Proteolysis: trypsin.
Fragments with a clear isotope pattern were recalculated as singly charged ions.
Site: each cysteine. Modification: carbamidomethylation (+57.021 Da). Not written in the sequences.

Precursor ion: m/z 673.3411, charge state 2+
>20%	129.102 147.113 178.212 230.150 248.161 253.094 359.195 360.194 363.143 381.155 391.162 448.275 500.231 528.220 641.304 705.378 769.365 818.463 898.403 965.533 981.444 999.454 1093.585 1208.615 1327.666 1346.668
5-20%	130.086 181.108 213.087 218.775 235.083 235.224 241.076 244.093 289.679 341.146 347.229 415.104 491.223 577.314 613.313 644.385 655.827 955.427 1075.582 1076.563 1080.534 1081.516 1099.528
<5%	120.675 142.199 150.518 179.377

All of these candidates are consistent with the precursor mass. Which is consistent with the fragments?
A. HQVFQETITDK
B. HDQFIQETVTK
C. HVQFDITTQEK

B. Count the b and y ions that match: 4 for A, 18 for B and 3 for C.

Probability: 99%
Fragment assignments: y10 1208.615 | b2 253.094 | y2 248.161 | b5 641.304 | b8-H2O 981.444 | b4 528.220 | b7 898.403 | y9 1093.585 | b8 999.454 | y8 965.533 | b6 769.365 | y6 705.378 | y4 448.275 | b3-H2O 363.143 | y1 147.113 | y7 818.463 | y1-H2O 129.102 | y2-H2O 230.150 | b8++ 500.231 | b3 381.155 | internal DQF 391.162 | y3 347.229 | y9-NH3 1076.563 | y5 577.314 | a5 613.313 | b8-H2O++ 491.223 | internal DQ 244.093 | b2-H2O 235.083 | y1-NH3 130.086 | y9-H2O 1075.582